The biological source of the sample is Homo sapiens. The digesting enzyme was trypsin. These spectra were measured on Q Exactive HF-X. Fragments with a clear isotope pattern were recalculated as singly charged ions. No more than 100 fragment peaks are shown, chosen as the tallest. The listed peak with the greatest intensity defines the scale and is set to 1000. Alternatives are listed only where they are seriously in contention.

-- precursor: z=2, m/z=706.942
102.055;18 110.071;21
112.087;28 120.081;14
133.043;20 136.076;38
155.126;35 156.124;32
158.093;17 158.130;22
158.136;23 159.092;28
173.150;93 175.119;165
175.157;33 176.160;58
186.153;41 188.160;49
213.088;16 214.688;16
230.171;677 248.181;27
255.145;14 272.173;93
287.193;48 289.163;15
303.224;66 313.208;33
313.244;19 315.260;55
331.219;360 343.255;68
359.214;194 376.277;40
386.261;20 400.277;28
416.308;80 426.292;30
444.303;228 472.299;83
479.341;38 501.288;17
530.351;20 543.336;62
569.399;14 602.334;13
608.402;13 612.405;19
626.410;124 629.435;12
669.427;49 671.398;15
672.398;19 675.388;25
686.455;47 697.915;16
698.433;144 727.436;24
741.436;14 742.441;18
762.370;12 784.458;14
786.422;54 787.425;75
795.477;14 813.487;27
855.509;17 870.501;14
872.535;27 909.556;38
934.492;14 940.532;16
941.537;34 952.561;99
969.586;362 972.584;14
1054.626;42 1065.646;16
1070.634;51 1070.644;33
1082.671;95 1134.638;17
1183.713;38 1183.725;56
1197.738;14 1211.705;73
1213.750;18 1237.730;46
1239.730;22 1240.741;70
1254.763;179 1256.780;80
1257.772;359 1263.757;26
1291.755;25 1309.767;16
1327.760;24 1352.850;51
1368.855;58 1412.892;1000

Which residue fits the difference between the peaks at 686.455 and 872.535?
A residue mass of 186.079, that of tryptophan (W), matches the observed gap of 186.080.

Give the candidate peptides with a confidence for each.
1. [TMT6plex]-TLPWGPK[TMT6plex]R	99%

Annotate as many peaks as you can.
175.119  y1
629.435  y3
686.455  y4
872.535  y5
969.586  y6
1082.671  y7
331.219  b1
444.303  b2
727.436  b4
784.458  b5
158.093  y1-NH3
612.405  y3-NH3
669.427  y4-NH3
855.509  y5-NH3
952.561  y6-NH3
1065.646  y7-NH3
426.292  b2-H2O
303.224  a1
416.308  a2
698.433  parent-NH3^2+
795.477  int PWGPK[TMT6plex]
112.087  imm. R-NH3
159.092  imm. W
230.171  cleaved tag

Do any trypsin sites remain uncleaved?
The peptide has 1, after K7.

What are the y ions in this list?
y1, y3, y4, y5, y6 and y7.

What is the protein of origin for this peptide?
Vigilin (HDLBP, Q00341), residues 1261 to 1268.

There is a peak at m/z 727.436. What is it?
The m/z 727.436 peak is b4, meaning the first 4 residues (TLPW), charge 1+.